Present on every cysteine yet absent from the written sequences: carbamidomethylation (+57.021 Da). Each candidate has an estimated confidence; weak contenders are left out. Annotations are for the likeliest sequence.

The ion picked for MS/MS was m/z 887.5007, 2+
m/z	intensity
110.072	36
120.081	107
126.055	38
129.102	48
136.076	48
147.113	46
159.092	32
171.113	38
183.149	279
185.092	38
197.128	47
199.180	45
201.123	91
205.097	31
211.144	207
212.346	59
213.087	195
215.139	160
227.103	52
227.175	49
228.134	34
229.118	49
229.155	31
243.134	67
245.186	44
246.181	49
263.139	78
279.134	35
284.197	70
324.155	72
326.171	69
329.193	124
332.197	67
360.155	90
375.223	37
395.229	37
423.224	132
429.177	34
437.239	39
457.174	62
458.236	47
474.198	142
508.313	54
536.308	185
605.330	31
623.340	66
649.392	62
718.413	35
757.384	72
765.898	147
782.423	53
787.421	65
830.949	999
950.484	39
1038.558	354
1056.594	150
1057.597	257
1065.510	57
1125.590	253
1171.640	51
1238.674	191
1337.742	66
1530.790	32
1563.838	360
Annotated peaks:
329.193 → y3+ +PGR
458.236 → y4+ +E
757.384 → y7+ +GIE
1038.558 → y10+ +PLA
1125.590 → y11+ +S
1238.674 → y12+ +L
1337.742 → y13+ +V
1563.838 → y15+ +PE
782.423 → y15++
830.949 → y16++ +P
211.144 → b2+ +IP
437.239 → b4+ +PE
536.308 → b5+ +V
649.392 → b6+ +L
718.413 → b7-H2O+
183.149 → a2+
508.313 → a5+
171.113 → int(GI)
185.092 → int(SP)
201.123 → int(LS)
215.139 → int(IE-CO)
227.103 → int(PE)
229.118 → int(EV)
243.134 → int(IE)
324.155 → int(PPE)
326.171 → int(PEV)
423.224 → int(PPEV)
623.340 → int(PPEVLS)
Assignment: IPPEVLSPLAGIEEPGR - strong, 90%
Matched intensity: 64%
Precursor neutral mass: 1772.987 Da
Stretches of unproven order: P3-E4, P8-A10, G11-E13, P15-R17

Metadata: This one is from Legionella pneumophila. Peptides were produced with trypsin as the protease. Acquisition: HCD on Q Exactive.